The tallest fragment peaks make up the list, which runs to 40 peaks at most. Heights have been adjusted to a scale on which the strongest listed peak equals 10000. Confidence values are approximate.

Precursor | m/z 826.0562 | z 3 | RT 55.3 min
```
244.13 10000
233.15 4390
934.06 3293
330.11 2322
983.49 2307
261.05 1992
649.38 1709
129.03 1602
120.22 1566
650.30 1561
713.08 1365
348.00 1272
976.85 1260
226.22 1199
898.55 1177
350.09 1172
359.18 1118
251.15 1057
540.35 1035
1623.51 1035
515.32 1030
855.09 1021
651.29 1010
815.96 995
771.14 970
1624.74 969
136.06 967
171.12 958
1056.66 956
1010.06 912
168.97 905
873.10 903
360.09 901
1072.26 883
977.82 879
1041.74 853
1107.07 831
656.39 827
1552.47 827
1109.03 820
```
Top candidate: FLSYVASFDENDSKTQEGVDPK, probability 99%
Mass error: +1.1 ppm; Explained intensity: 58%; Bonds covered: 10 of 21; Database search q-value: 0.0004; Order not fixed by the main ion series: F1-L2, F8-E17, P21-K22
Explained peaks: 129.03 y1-18; 136.06 imm. Y; 226.22 y2-18; 233.15 a2; 244.13 y2; 261.05 b2; 330.11 b3-18; 348.00 b3; 359.18 y3; 515.32 y5; 656.39 y18^3; 855.09 y15^2; 898.55 y16^2; 934.06 y17^2; 983.49 y18^2 or y9-18; 1010.06 b18^2

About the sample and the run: Organism(s): Xenopus laevis. Recorded for this sample: material: egg extract; extract: biotinylated H3.3 N-terminal tail peptide pull-down, streptavidin beads. Protease: trypsin. Mass spectrometer Orbitrap Fusion, fragmentation HCD. MS2 resolution: low (0.5 m/z tolerance).